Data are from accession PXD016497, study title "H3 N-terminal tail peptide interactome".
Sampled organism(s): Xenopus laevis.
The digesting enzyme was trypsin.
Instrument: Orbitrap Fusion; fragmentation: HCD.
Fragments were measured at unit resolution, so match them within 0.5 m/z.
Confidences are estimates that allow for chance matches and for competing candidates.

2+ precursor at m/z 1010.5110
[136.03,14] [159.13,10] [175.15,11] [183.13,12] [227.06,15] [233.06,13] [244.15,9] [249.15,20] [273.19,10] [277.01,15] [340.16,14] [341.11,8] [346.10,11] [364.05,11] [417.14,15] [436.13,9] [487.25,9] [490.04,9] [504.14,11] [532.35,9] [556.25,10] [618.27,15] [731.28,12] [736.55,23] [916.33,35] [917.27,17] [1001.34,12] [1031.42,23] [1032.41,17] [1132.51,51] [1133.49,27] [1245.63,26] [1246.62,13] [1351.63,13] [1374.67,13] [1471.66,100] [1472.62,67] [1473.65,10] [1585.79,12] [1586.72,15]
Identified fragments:
ion	m/z
y1 +R	175.15
y5	618.27
y6 +I	731.28
y8 +GQ	916.33
y9 +D	1031.42
y10 +T	1132.51
y11 +L	1245.63
y12 +E	1374.67
y13 +P	1471.66
y13^2	736.55
y14 +N	1585.79
b2 +IY	277.01
b3 +S	364.05
b3-H2O	346.10
b4-H2O	417.14
a2	249.15
precursor-H2O^2	1001.34
immonium Y	136.03
y8 isotope	917.27
y9 isotope	1032.41
y10 isotope	1133.49
y11 isotope	1246.62
y13 isotope	1472.62
Interpretation: IYSANPELTDGQIQAMLR 99%
Elemental formula: C87H142N24O29S; Theoretical neutral mass: 2019.0095 Da; Intensity explained: 75%; Bonds covered: 12 of 17; Neutral mass: 2019.007 Da; Stretches of unproven order: I1-Y2, G11-Q12, Q14-L17